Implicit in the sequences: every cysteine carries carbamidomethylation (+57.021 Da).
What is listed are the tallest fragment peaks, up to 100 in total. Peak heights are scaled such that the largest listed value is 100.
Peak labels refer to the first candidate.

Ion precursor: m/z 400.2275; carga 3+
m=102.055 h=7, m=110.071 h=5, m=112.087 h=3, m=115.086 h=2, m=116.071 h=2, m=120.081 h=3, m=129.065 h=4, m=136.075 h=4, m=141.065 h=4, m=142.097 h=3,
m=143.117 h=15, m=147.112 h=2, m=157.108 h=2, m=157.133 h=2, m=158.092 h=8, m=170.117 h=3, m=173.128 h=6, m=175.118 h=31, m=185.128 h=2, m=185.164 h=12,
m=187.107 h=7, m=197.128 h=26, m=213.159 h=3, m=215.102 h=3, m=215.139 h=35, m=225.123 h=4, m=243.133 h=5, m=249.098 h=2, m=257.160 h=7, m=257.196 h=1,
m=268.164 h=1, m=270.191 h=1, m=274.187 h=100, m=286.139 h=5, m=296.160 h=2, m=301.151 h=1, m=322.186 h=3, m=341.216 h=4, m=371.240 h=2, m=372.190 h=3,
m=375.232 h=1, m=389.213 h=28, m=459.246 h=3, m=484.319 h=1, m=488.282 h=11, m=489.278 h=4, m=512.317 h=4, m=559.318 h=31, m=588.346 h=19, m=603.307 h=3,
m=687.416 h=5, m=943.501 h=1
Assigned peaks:
102.055 E immonium
110.071 H immonium
112.087 R-NH3 immonium
120.081 F immonium
157.108 y1-H2O
158.092 y1-NH3
175.118 y1
270.191 b2
322.186 y2
371.240 a3
459.246 y3
484.319 a4
512.317 b4
Best hit: RIEIVEHFR
Probability: 90%
Elemental formula: C54H87N17O14
Monoisotopic mass: 1197.6618 Da
Precursor error: -1.0 ppm
Cleavages seen: 5 of 8
Protein: DNA-directed RNA polymerase subunit beta' (rpoC, A0AA87NRH8)
Observed mass: 1197.661 Da
Order not fixed by the main ion series: R1-I2, E3-I4, V5-E6

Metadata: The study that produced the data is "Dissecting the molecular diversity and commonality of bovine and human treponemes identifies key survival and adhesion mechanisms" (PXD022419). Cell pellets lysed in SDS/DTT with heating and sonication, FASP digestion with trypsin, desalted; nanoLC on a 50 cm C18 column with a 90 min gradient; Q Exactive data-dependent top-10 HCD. Experimental condition: material: cell pellet. The proteins had been digested by trypsin. MS instrument: Q Exactive.